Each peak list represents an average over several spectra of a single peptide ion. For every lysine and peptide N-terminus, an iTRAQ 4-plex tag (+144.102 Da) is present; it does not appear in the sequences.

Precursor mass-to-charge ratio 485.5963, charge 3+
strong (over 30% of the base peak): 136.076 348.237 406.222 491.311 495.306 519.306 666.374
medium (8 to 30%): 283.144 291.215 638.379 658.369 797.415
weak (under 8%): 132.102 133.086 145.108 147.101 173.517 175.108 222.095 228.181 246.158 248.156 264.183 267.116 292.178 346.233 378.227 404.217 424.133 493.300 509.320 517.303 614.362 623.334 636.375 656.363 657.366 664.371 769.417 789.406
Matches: {"FNIFMYFGK": "99%"}
Theoretical neutral mass: 1453.7672 Da | Bond coverage: 8 of 8
Peaks accounted for: y2 = 348.24, immonium Y = 136.08, b3 = 519.31, y3 = 495.31, b2 = 406.22, b4 = 666.37, a3 = 491.31, y4 = 658.37, y1 = 291.22, a4 = 638.38, b5 = 797.42, whole tag = 145.11, b1 = 292.18, y5 = 789.41, y3++ = 248.16, a2 = 378.23, a5 = 769.42, a1 = 264.18

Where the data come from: Derived from Plasmodium falciparum. These are HCD spectra.